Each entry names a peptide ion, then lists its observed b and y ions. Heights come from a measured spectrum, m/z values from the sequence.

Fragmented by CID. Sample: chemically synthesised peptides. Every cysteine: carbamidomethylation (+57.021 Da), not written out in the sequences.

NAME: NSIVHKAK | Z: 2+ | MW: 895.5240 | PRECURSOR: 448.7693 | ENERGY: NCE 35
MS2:
582.372  100% y5 | 315.166  52% b3
483.304  48% y4 | 695.456  38% y6
391.748  31% y7++ | 202.082  17% b2
346.245  17% y3 | 750.426  17% b7
348.232  14% y6++ | 414.235  14% b4
551.294  14% b5 | 218.150  10% y2
679.389  10% b6 | 147.113  7% y1
//

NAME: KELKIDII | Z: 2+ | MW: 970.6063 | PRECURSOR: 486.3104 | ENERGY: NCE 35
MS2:
420.763  100% b7++ | 843.519  53% y7
371.229  41% b3 | 727.435  38% b6
840.519  32% b7 | 714.476  29% y6
364.221  26% b6++ | 422.263  26% y7++
245.186  18% y2 | 612.408  18% b5
473.297  15% y4 | 499.324  15% b4
601.392  15% y5 | 258.145  6% b2
250.166  3% b4++
//

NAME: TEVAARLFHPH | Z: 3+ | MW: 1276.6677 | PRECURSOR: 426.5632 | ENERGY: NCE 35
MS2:
524.296  100% y9++ | 231.098  12% b2
474.762  12% y8++ | 588.817  6% y10++
253.130  2% y2 | 330.166  2% b3
439.243  2% y7++ | 513.280  2% b9++
//